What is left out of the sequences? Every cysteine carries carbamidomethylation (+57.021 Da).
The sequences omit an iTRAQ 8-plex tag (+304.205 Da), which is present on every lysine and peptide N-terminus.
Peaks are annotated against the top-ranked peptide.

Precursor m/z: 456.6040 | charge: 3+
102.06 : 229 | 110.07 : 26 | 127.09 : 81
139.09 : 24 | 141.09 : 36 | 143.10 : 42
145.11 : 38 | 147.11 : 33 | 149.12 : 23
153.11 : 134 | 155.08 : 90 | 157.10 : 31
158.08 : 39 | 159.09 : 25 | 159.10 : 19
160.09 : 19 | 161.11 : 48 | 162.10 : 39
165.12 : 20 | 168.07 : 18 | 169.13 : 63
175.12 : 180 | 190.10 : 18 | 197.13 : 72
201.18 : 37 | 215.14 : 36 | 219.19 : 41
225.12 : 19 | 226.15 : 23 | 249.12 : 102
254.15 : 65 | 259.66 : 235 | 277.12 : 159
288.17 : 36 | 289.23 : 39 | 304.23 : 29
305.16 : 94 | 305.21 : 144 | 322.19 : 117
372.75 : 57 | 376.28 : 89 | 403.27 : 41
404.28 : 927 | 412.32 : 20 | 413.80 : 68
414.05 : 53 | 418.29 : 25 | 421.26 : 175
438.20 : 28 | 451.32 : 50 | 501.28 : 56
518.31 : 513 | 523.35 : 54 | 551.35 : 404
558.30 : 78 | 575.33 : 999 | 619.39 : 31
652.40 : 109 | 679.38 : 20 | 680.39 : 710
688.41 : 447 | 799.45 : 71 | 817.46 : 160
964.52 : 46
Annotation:
m/z 575.33: y5
m/z 404.28: b1
m/z 680.39: b3
m/z 518.31: y4
m/z 688.41: y6
m/z 551.35: b2
m/z 259.66: y4(2+)
m/z 102.06: imm. E
m/z 175.12: y1
m/z 421.26: y3
m/z 817.46: y7
m/z 277.12: internal FE
m/z 305.21: tag ion
m/z 322.19: y2
m/z 652.40: a3
m/z 249.12: internal FE-CO
m/z 305.16: y2-NH3
m/z 155.08: internal GP
m/z 376.28: a1
m/z 127.09: internal GP-CO
m/z 558.30: y5-NH3
m/z 197.13: internal PV
m/z 799.45: y7-H2O
m/z 254.15: internal GPV
m/z 169.13: internal PV-CO
m/z 501.28: y4-NH3
m/z 523.35: a2
m/z 964.52: y8
m/z 288.17: y5(2+)
Matches:
1. VFEIGPVFR [0.99]
Precursor error: -1.0 ppm; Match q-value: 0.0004; Source protein: aspartate--tRNA ligase (PTTT1_LOCUS49233, A0A8J9X6U5); Organism: Phaeodactylum tricornutum; Stretches of unproven order: none

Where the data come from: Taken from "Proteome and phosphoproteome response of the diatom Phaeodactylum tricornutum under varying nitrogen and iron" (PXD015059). Sample species: Phaeodactylum tricornutum. The sample: material: cells. The protein sample was treated with trypsin for digestion. Mass spectrometer used: LTQ Orbitrap Velos.